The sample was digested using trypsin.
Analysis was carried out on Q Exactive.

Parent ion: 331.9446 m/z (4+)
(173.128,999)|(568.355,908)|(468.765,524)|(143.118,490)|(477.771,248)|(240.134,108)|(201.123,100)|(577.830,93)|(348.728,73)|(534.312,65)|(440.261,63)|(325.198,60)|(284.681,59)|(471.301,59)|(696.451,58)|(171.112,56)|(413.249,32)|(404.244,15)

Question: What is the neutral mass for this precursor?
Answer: Subtract 1.00728 from the m/z and multiply the result by 4: 1323.749 Da.

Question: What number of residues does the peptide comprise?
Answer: Number of residues: 12.

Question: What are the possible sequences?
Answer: AVSIEEKPARPK
Confidence: 99%

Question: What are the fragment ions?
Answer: 173.128 (internal SI-CO) | 568.355 (y5) | 468.765 (y8-H2O^2+) | 143.118 (a2) | 477.771 (y8^2+) | 240.134 (b3-H2O) | 201.123 (internal SI) | 577.830 (y10^2+) | 348.728 (y6^2+) | 534.312 (y9^2+) | 325.198 (internal PAR) | 284.681 (y5^2+) | 471.301 (y4) | 696.451 (y6) | 171.112 (b2) | 413.249 (y7^2+) | 404.244 (y7-H2O^2+)